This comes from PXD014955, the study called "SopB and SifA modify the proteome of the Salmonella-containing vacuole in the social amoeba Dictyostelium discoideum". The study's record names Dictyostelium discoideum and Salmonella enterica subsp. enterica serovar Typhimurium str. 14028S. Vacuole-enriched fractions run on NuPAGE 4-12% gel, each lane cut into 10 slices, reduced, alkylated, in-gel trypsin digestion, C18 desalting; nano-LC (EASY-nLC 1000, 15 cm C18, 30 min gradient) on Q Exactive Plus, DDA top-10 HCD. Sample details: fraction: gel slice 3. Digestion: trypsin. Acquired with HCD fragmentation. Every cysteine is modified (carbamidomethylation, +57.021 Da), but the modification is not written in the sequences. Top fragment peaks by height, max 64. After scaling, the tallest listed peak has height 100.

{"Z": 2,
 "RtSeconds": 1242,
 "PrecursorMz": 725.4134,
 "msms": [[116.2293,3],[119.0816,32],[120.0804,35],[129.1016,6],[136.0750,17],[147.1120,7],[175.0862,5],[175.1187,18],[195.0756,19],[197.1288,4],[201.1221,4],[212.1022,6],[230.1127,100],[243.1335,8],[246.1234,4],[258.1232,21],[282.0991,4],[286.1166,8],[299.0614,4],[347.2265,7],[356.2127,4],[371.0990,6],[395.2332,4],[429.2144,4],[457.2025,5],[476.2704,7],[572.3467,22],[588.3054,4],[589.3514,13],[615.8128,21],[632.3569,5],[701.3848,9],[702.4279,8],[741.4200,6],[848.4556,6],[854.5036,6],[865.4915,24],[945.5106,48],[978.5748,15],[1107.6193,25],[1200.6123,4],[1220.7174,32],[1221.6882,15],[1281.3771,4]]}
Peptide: TQIELYLLESIK, secure
Modified residues: none; Calculated monoisotopic mass: 1448.8126 Da; Mass error: -0.3 ppm; Protein match: Eukaryotic translation initiation factor 3 subunit A (eif3A, Q86B20); Protein positions: 450-461; Protein's organism: Dictyostelium discoideum; Precursor neutral mass: 1448.812 Da; Stretches of unproven order: T1-Q2, S10-I11
Fragment assignments:
- y1-H2O, 129.1016
- immonium Y, 136.0750
- y1, 147.1120
- int. SI, 201.1221
- b2-H2O, 212.1022
- b2, 230.1127
- int. IE, 243.1335
- y3, 347.2265
- int. IEL, 356.2127
- y4, 476.2704
- y5, 589.3514
- y6, 702.4279
- y7-NH3, 848.4556
- y7, 865.4915
- y8, 978.5748
- y9, 1107.6193
- y10, 1220.7174